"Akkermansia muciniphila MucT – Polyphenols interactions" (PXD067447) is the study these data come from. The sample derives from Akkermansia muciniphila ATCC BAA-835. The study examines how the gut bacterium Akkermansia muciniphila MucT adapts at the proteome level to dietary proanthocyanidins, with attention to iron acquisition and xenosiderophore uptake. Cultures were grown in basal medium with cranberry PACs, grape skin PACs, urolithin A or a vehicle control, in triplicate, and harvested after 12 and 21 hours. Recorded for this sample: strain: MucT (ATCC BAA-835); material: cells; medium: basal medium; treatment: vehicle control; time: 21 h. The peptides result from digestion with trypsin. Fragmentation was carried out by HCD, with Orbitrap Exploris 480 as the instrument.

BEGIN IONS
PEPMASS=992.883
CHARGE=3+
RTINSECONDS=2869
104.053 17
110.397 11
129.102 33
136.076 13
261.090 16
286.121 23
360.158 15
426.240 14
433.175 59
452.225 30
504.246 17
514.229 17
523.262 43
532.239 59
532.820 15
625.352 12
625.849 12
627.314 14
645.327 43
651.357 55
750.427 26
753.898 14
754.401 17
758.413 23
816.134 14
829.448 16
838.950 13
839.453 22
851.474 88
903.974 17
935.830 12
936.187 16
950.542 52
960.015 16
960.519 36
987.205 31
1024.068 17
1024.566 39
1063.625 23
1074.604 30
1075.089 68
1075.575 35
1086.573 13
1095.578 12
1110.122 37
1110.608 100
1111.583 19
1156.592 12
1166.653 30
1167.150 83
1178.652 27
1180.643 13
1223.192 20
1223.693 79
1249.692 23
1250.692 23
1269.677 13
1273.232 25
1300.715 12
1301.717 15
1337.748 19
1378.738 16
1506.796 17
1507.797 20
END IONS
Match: ATMEVILATKIEGLGAEADLVTVKAGYGR (confidence 90%)
Modifications: none | Elemental formula: C131H222N34O42S | Theoretical neutral mass: 2975.6002 Da | Share of listed intensity explained: 62% | Bonds covered: 19 of 28 | Measured neutral mass: 2975.627 Da | Order not fixed by the main ion series: A1-E4, I11-E12, G13-L14, G15-A16, G26-R29
Assignments:
immonium M 104.053
immonium Y 136.076
internal ME 261.090
b3-H2O 286.121
internal MEV 360.158
y8 2+ 426.240
b4 433.175
y4 452.225
a5 504.246
b5-H2O 514.229
y5 523.262
b5 532.239
y12 2+ 625.352
y12 2+ 13C 625.849
b6-H2O 627.314
b6 645.327
y6 651.357
y7 750.427
y15 2+ 753.898
y15 2+ 13C 754.401
b7 758.413
b8 829.448
y17 2+ 838.950
y17 2+ 13C 839.453
y8 851.474
y9 950.542
y19 2+ 960.015
y19 2+ 13C 960.519
precursor-NH3 3+ 987.205
y20 2+ 1024.068
y20 2+ 13C 1024.566
y10 1063.625
y23 2+ 1166.653
y11 1178.652
y24 2+ 1223.192
y12 1249.692
y12 13C 1250.692
b12 1300.715
b12 13C 1301.717
y13 1378.738
y15 1506.796
y15 13C 1507.797